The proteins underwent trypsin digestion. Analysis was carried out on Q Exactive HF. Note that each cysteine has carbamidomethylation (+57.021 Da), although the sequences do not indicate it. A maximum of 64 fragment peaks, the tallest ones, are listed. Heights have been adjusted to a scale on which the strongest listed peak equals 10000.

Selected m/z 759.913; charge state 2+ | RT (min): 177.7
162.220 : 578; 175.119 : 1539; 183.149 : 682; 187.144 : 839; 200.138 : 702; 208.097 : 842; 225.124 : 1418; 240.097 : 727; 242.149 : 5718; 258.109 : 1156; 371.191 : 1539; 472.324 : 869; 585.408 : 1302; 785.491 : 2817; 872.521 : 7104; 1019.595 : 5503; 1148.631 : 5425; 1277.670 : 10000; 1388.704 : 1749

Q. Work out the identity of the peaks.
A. 175.119 y1, 472.324 y4, 585.408 y5, 785.491 y7, 872.521 y8, 1019.595 y9, 1148.631 y10, 1277.670 y11, 242.149 b2, 371.191 b3, 1388.704 y12-NH3, 225.124 b2-NH3, 240.097 internal-QE-H2O, 258.109 internal-QE

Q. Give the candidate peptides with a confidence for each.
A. LQEEFSAELAILR (0.99)

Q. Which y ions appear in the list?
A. y1, y4, y5, y7, y8, y9, y10 and y11.

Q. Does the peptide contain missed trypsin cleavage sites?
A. None present.